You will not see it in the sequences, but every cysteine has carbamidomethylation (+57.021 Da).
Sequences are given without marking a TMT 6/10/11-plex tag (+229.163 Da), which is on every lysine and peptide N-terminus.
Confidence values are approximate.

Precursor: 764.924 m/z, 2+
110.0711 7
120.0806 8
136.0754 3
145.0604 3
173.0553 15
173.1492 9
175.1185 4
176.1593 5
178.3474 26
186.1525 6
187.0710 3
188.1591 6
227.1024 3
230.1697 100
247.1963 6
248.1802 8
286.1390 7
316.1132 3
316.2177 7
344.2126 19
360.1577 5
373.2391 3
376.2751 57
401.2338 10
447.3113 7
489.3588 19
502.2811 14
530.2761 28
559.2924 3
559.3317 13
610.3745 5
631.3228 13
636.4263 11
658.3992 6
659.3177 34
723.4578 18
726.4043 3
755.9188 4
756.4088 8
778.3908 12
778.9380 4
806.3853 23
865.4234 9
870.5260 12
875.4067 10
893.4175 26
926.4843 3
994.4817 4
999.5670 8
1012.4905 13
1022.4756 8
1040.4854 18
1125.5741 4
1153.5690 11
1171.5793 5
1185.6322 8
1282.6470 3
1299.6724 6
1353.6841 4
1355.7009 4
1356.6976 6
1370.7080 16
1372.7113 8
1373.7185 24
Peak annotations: [(376.2751, "y1 +K"), (489.3588, "y2 +L"), (636.4263, "y3 +F"), (723.4578, "y4 +S"), (870.5260, "y5 +F"), (999.5670, "y6 +E"), (1185.6322, "y8 +GE"), (344.2126, "b1 +N"), (401.2338, "b2 +G"), (530.2761, "b3 +E"), (659.3177, "b4 +E"), (806.3853, "b5 +F"), (893.4175, "b6 +S"), (1040.4854, "b7 +F"), (1153.5690, "b8 +L"), (875.4067, "b6-H2O"), (1022.4756, "b7-H2O"), (316.2177, "a1"), (373.2391, "a2"), (502.2811, "a3"), (631.3228, "a4"), (778.3908, "a5"), (865.4234, "a6"), (1012.4905, "a7"), (1125.5741, "a8"), (755.9188, "precursor-H2O 2+"), (756.4088, "precursor-NH3 2+"), (187.0710, "internal-GE"), (316.1132, "internal-GEE"), (120.0806, "immonium F"), (230.1697, "cleaved tag")]
Shortlist:
* NGEEFSFLK: 0.99
Mods: only the fixed ones; Elemental formula: C65[13C]8H111N13[15N]2O20; Calculated monoisotopic mass: 1527.8339 Da; Bonds covered: 8 of 8; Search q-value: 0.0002; Order taken from the database: none

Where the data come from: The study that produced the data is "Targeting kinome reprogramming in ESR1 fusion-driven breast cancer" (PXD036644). Species in the dataset: Homo sapiens and Mus musculus. Conditions of this sample: material: patient-derived xenograft tumor; clinical group: ER-positive breast cancer; fraction: 04. Proteins were proteolysed with trypsin. These are HCD spectra acquired on LTQ Orbitrap.